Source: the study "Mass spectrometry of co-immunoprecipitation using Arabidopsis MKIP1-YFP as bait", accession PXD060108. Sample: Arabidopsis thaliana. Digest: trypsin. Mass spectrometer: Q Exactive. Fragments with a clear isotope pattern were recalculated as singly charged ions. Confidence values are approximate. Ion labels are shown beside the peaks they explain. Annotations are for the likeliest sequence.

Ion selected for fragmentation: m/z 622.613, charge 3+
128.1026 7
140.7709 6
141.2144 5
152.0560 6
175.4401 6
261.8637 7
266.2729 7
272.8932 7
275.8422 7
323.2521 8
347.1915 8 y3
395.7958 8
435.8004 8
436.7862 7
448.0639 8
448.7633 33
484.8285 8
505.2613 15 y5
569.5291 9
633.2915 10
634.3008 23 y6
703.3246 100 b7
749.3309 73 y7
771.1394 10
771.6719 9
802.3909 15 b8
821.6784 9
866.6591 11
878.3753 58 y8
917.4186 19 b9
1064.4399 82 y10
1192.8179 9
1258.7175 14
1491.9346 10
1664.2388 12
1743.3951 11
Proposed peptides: {"SKDTEAAVDAEDESAAEK": "very likely, 90%"}
Modified residues: none
Molecular formula: C74H120N20O36
Monoisotopic mass: 1864.8174 Da
Matched intensity: 61%
Cleavages seen: 8 of 17
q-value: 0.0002
Residues whose order the peaks leave open: S1-A7, S14-A15, A16-K18